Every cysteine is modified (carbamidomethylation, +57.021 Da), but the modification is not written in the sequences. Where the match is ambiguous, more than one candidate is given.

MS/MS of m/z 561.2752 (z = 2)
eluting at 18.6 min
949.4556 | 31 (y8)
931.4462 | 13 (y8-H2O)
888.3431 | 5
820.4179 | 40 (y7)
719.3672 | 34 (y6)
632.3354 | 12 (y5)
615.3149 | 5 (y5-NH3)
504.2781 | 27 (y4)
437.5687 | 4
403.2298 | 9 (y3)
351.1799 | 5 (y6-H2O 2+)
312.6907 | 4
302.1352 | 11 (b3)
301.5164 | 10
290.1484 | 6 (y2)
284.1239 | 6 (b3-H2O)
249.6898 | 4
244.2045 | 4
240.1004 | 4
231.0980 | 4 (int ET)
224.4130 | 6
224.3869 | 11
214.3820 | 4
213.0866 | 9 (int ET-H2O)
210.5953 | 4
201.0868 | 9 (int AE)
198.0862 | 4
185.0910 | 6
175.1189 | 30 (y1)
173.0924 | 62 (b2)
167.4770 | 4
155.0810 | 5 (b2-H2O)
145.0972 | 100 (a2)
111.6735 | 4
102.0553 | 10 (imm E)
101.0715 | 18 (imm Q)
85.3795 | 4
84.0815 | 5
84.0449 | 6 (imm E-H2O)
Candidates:
1. TAETSQTLDR (near certain)
PTMs: none | Chemical formula: C44H76N14O20 | Precursor error: -0.2 ppm | Explained intensity: 84% | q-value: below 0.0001 | Protein's organism: Streptomyces peucetius | Observed mass: 1120.536 Da | Order taken from the database: T1-A2

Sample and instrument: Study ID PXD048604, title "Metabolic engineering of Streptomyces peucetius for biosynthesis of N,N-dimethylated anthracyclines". Source species: Streptomyces peucetius subsp. caesius. The protease used was trypsin. Spectra were acquired by HCD fragmentation; the instrument was Q Exactive HF.